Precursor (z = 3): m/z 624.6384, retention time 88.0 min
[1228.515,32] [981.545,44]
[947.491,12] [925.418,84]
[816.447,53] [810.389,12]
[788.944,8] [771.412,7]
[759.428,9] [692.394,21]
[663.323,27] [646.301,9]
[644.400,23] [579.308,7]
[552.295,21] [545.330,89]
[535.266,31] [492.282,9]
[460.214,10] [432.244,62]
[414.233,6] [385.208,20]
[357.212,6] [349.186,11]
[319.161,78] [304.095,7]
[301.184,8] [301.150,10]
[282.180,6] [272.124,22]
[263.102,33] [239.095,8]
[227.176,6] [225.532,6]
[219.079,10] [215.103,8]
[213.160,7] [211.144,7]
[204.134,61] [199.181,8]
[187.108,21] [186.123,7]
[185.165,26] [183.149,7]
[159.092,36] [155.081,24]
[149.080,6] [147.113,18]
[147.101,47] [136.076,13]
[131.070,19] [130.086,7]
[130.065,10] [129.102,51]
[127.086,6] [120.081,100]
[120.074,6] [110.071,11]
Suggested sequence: KGYWQFDMGDVLIDGK (confidence 0.99)
Modified residues: none | Chemical formula: C86H126N20O25S | Calculated mass: 1870.8924 Da | Error: +0.5 ppm | Share of listed intensity explained: 76% | Bond coverage: 14 of 15 | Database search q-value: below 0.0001 | Neutral mass: 1870.893 Da
Fragment ions:
| m/z | ion |
|---|---|
| 120.081 | immonium F |
| 129.102 | y1-H2O+ |
| 130.086 | y1-NH3+ |
| 136.076 | immonium Y |
| 147.113 | y1+ |
| 159.092 | immonium W |
| 185.165 | int(VL-CO) |
| 186.123 | b2+ |
| 187.108 | y2-NH3+ |
| 199.181 | int(LI-CO) |
| 204.134 | y2+ |
| 213.160 | int(VL) |
| 215.103 | int(DV) |
| 227.176 | int(LI) |
| 263.102 | int(FD) |
| 272.124 | int(GDV) |
| 301.150 | y3-H2O+ |
| 304.095 | int(DMG) |
| 319.161 | y3+ |
| 349.186 | b3+ |
| 385.208 | int(GDVL) |
| 414.233 | y4-H2O+ |
| 432.244 | y4+ |
| 535.266 | b4+ |
| 545.330 | y5+ |
| 644.400 | y6+ |
| 646.301 | b5-NH3+ |
| 663.323 | b5+ |
| 759.428 | y7+ |
| 810.389 | b6+ |
| 816.447 | y8+ |
| 925.418 | b7+ |
| 947.491 | y9+ |
| 1228.515 | b10+ |

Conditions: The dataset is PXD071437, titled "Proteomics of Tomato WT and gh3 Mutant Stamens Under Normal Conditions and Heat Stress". Sample organism: Solanum lycopersicum. Conditions of this sample: strain: Micro-Tom; material: stamens from 10 mm floral buds. The protease here was trypsin. Source instrument: Q Exactive.